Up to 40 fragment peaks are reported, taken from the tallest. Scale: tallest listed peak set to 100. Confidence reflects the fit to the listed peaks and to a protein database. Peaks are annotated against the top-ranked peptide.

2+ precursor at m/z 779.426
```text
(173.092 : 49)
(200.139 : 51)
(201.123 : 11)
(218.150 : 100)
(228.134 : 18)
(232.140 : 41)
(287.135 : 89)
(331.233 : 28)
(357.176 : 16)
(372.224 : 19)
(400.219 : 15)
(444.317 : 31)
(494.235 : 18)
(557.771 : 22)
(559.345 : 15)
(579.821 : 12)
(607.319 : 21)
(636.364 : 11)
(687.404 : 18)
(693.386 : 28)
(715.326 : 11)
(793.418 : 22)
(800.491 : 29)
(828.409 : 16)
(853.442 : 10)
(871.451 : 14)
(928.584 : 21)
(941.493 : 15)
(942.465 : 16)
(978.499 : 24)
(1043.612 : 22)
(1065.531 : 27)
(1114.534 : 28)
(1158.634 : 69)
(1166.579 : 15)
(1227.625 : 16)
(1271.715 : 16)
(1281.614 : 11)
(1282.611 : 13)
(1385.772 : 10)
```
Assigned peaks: 218.150 -> y2 +AK, 331.233 -> y3 +I, 444.317 -> y4 +L, 559.345 -> y5 +D, 687.404 -> y6 +Q, 800.491 -> y7 +L, 928.584 -> y8 +K, 1043.612 -> y9 +D, 1158.634 -> y10 +D, 579.821 -> y10++, 1271.715 -> y11 +I, 636.364 -> y11++, 1385.772 -> y12 +N, 693.386 -> y12++, 173.092 -> b2 +TA, 287.135 -> b3 +N, 400.219 -> b4 +I, 871.451 -> b8, 1114.534 -> b10 +QD, 557.771 -> b10++, 1227.625 -> b11 +L, 200.139 -> y2-H2O, 201.123 -> y2-NH3, 853.442 -> b8-H2O, 372.224 -> a4, 228.134 -> int. NI, 357.176 -> int. LQD
Call: TANIDDKLQDLIAK
Confidence in the match: very high, 99%
Next best: none close
Modified residues: none
Chemical formula: C67H116N18O24
Monoisotopic mass: 1556.8410 Da
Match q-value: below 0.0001
Organism: Ruegeria pomeroyi
Precursor neutral mass: 1556.837 Da
Residues the ladder does not order: T1-A2, A13-K14
Another precursor seems to contribute: AGFDTSGQSVLFDGR/2 at m/z 778.87, with 232.140 -> y2, 494.235 -> y4, 607.319 -> y5, 793.418 -> y7, 978.499 -> y9, 1065.531 -> y10, 1166.579 -> y11, 1281.614 -> y12

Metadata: Organisms in this study: Alteromonas macleodii and Ruegeria pomeroyi DSS-3. Sample details: strain: DSS-3; material: cells; medium: acetate. Enzymatic digestion was performed using trypsin. Recorded on Orbitrap Fusion.